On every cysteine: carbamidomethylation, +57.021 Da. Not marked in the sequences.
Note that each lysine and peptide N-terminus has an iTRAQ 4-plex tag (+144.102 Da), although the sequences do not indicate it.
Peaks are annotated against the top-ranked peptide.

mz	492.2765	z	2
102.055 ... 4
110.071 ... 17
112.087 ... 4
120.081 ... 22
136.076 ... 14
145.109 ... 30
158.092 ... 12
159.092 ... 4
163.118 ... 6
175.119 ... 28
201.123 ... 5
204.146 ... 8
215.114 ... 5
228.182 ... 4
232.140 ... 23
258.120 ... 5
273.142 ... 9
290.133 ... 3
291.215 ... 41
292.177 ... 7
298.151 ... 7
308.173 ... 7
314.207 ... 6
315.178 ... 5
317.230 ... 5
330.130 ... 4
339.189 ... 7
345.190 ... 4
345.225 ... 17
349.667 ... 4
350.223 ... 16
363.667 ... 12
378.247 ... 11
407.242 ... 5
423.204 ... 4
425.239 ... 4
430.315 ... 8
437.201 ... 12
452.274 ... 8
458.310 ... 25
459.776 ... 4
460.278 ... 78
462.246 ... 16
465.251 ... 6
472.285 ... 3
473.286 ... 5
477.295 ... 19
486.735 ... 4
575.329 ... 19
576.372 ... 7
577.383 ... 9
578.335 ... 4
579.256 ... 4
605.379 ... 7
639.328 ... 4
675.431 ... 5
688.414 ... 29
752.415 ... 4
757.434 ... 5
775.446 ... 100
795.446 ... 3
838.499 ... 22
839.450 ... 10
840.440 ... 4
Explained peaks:
175.119,y1
639.328,y5
232.140,b1
345.225,b2
458.310,b3
605.379,b4
752.415,b5
158.092,y1-NH3
215.114,y2-NH3
315.178,y3-CH4SO
462.246,y4-CH4SO
575.329,y5-CH4SO
688.414,y6-CH4SO
204.146,a1
317.230,a2
430.315,a3
577.383,a4
460.278,prec-CH4SO++
112.087,imm(R-NH3)
120.081,imm(F)
145.109,whole tag
Candidate: SLLFM[Oxidation]GR
Match probability: 99%
PTMs: oxidation on M5 | Elemental formula: C41[13C]3H74N11[15N]O11S | Monoisotopic mass: 982.5392 Da | Cleavages seen: 6 of 6 | From protein: Serine (or cysteine) peptidase inhibitor, clade A (alpha-1 antiproteinase, antitrypsin), member 16 (Serpina16, D3Z660) | Location: 397-403 | Stretches of unproven order: none

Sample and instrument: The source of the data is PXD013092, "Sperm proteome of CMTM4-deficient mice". Taxonomy: Mus musculus. Protease: trypsin. Which instrument? Q Exactive.